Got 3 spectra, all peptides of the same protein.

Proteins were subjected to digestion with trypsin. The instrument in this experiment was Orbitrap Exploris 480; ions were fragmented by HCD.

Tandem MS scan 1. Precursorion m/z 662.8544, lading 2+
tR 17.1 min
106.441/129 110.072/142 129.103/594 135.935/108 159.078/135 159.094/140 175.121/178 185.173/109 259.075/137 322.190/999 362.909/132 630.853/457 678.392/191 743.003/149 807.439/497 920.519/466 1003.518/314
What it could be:
- M[Oxidation]EKIELKDFR | secure
Fragment ions:
| m/z | ion |
|---|---|
| 175.121 | y1 |
| 259.075 | b2-18 |
| 322.190 | y2 |
| 630.853 | p-64^2 |
| 678.392 | y5 |
| 807.439 | y6 |
| 920.519 | y7 |
| 1003.518 | b8 |

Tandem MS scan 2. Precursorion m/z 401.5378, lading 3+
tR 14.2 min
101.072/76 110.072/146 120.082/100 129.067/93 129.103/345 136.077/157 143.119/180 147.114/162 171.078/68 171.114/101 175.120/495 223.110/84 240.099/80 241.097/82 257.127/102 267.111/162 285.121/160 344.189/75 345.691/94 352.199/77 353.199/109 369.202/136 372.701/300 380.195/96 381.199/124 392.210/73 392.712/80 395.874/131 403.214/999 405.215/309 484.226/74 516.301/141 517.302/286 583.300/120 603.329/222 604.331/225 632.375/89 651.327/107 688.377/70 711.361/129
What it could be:
- AGSYLQVDHGR | secure
Fragment ions:
| m/z | ion |
|---|---|
| 101.072 | a2 |
| 110.072 | immonium H |
| 129.067 | b2 |
| 136.077 | immonium Y |
| 175.120 | y1 |
| 369.202 | y3 |
| 405.215 | internal YLQ |
| 484.226 | y4 |
| 583.300 | y5 |
| 711.361 | y6 |

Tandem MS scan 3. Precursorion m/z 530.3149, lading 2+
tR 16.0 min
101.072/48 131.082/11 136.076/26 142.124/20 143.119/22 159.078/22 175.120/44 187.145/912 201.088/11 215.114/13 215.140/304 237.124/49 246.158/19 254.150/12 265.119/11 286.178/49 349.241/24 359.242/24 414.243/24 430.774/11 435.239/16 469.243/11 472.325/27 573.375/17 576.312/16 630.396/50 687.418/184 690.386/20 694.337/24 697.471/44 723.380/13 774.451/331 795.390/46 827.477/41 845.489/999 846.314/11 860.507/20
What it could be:
- TIASGGTIIAR | secure
Fragment ions:
| m/z | ion |
|---|---|
| 131.082 | internal AS-28 |
| 159.078 | internal AS |
| 175.120 | y1 |
| 187.145 | a2 |
| 215.140 | b2 |
| 246.158 | y2 |
| 286.178 | b3 |
| 359.242 | y3 |
| 414.243 | y9-18^2 |
| 469.243 | b6-18 |
| 472.325 | y4 |
| 573.375 | y5 |
| 630.396 | y6 |
| 687.418 | y7 |
| 774.451 | y8 |
| 827.477 | y9-18 |
| 845.489 | y9 |

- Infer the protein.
  SufD family Fe-S cluster assembly protein (C3Y92_11280, A0A4P6HNY0, Solidesulfovibrio carbinolicus).

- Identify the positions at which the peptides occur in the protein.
  MEKIELKDFR (1-10), AGSYLQVDHGR (46-56), TIASGGTIIAR (271-281).

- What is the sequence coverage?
  Covered: 32 of 385 residues = 8%.